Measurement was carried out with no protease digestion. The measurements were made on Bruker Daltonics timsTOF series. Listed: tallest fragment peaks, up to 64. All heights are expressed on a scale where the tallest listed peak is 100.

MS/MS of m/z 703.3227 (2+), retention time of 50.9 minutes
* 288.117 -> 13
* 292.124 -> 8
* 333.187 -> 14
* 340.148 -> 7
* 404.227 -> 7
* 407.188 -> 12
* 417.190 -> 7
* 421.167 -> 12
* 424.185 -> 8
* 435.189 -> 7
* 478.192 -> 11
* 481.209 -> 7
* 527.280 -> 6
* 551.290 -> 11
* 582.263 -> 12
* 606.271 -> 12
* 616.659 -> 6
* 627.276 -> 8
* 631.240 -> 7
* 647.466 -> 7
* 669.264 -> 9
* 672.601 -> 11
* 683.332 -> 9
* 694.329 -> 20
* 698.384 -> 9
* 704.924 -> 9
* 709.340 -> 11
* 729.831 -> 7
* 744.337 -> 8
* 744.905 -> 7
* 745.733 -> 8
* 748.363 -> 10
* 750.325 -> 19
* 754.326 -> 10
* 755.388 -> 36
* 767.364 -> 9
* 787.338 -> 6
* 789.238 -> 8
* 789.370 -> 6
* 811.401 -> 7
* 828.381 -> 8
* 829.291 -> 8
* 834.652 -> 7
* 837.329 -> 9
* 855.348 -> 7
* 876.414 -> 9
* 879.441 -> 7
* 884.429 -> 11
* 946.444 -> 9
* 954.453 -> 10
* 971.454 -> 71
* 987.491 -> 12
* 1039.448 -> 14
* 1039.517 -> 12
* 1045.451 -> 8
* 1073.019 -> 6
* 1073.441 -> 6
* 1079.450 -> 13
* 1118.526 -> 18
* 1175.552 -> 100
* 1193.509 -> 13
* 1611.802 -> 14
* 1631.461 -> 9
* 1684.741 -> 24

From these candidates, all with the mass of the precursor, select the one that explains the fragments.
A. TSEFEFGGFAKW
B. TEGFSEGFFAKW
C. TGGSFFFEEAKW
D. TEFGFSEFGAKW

B - TEGFSEGFFAKW. b and y ions with a match: 5 for A, 12 for B, 4 for C and 8 for D.

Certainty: 0.99
Assignments:
ion	m/z
b(3)	288.117
GFS internal	292.124
y(2)	333.187
y(3)	404.227
a(4)	407.188
EGFS internal	421.167
b(4)	435.189
EGFF internal	481.209
y(4)	551.290
precursor-H2O(2+)	694.329
y(6)	755.388
b(8)-H2O	837.329
b(8)	855.348
y(7)	884.429
y(8)-NH3	954.453
y(8)	971.454
a(10)	1045.451
b(10)	1073.441
y(9)	1118.526
y(10)	1175.552